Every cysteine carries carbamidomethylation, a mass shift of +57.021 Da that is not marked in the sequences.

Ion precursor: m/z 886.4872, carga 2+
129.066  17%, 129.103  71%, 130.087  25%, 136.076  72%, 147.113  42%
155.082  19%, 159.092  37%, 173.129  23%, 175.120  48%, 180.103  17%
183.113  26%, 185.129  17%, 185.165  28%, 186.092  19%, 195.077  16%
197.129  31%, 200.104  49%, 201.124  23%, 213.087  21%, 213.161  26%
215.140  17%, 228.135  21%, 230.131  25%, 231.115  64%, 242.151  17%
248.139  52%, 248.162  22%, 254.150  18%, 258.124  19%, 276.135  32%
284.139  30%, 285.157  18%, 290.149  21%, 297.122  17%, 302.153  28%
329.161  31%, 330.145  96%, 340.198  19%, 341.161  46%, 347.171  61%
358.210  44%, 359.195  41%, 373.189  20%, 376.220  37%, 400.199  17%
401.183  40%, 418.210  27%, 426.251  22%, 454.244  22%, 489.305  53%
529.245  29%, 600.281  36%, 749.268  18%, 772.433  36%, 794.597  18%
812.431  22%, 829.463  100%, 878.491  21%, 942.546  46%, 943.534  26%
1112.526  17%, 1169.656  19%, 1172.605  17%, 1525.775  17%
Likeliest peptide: QFAAQANVIGPWIQTK
How sure: 99%
Molecular formula: C82H126N22O22
Calculated monoisotopic mass: 1770.9417 Da
Mass error: +10.2 ppm
Cleavages seen: 10 of 15
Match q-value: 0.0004
Protein's organism: Cavia porcellus
Neutral mass: 1770.960 Da
Fragment annotation: 129.103 (y1-H2O), 130.087 (y1-NH3), 147.113 (y1), 155.082 (internal-GP), 159.092 (imm(W)), 185.165 (internal-VI-CO), 200.104 (internal-AQ), 213.161 (internal-VI), 242.151 (internal-IQ), 248.139 (a2), 248.162 (y2), 258.124 (b2-H2O), 276.135 (b2), 284.139 (internal-PW), 285.157 (internal-ANV), 290.149 (internal-FAA), 329.161 (b3-H2O), 330.145 (b3-NH3), 341.161 (internal-GPW), 347.171 (b3), 358.210 (y3-H2O), 359.195 (y3-NH3), 376.220 (y3), 400.199 (b4-H2O), 401.183 (b4-NH3), 418.210 (b4), 454.244 (internal-IGPW), 489.305 (y4), 529.245 (b5-NH3), 600.281 (b6-NH3), 772.433 (y6), 812.431 (y7-NH3), 829.463 (y7), 942.546 (y8)

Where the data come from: Species in the dataset: Rattus norvegicus and Cavia porcellus. The sample: run type: fraction series; material: cochlea (whole tissue); health: healthy; extract: SDS-PAGE in-gel trypsin digest; fraction: gel slice 3. The protease used was trypsin. Acquisition: HCD on Q Exactive.